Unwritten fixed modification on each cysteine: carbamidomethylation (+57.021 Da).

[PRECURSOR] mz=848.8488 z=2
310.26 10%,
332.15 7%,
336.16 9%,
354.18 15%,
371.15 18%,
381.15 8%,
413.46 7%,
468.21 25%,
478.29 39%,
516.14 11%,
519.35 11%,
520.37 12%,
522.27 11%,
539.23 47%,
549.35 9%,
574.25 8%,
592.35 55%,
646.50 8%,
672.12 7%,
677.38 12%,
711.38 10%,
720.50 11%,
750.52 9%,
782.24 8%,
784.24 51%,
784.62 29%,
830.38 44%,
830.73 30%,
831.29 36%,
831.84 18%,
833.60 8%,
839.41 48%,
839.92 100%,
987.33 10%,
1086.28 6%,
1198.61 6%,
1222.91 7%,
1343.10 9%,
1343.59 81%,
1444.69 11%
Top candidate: DHTPCVFYSDNGER
Est. probability: 99%
Other possibilities: none
Modifications: only the fixed ones; Formula: C71H101N21O26S; Precursor mass error: -6.9 ppm; Explained intensity: 29%; Backbone bonds with an ion: 5 of 13; Organism: Prymnesium parvum; Measured neutral mass: 1695.683 Da; Residues whose order the peaks leave open: D1-H2, P4-C5, F7-Y8, S9-R14
What each peak is:
336.16	b3-H2O+
354.18	b3+
672.12	y11++
677.38	y6+
839.92	precursor-H2O++
987.33	y8+
1086.28	y9+
1343.59	y11+
1444.69	y12+

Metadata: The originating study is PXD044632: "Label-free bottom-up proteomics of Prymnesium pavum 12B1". Sampled organism(s): Prymnesium parvum. Sample conditions: strain: 12B1; material: lyophilized cell pellet; extract: tryptic peptides (urea/SDS lysate). Cleaved with trypsin. The measurements used Orbitrap Fusion as the mass spectrometer and CID for fragmentation. Expect fragment mass errors of up to 0.5 m/z.